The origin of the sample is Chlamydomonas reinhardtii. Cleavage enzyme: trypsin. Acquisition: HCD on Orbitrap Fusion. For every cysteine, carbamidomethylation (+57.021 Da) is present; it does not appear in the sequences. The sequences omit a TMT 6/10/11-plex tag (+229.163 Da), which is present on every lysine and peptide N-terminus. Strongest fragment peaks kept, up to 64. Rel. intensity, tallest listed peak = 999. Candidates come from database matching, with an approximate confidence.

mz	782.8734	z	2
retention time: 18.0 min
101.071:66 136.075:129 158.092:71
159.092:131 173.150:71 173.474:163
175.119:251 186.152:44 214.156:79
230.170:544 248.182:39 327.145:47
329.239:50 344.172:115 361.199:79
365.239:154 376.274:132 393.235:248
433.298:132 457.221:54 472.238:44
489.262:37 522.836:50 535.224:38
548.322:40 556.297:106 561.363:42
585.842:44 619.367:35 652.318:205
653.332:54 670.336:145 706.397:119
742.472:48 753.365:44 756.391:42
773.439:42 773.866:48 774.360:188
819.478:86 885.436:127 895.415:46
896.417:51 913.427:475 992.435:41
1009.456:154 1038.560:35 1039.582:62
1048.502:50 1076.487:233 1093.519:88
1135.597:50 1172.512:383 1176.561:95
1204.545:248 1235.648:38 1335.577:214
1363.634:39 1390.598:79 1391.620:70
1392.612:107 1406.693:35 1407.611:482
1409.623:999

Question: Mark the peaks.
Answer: y1 +R 175.119, y2 +W 361.199, y3 +Q 489.262, y4 +Y 652.318, y6 +NE 895.415, y7 +N 1009.456, y8 +Y 1172.512, b1 +Y 393.235, b2 +Y 556.297, b3 +N 670.336, b5 +NE 913.427, b6 +Y 1076.487, b7 +Q 1204.545, y1-NH3 158.092, y2-NH3 344.172, y3-NH3 472.238, y7-NH3 992.435, a1 365.239, a5 885.436, a6 1048.502, a7 1176.561, prec-H2O(2+) 773.866, prec-NH3(2+) 774.360, immonium Q 101.071, immonium Y 136.075, immonium W 159.092, tag ion 230.170, y6 13C 896.417

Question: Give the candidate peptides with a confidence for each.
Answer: YYNNEYQWR, firm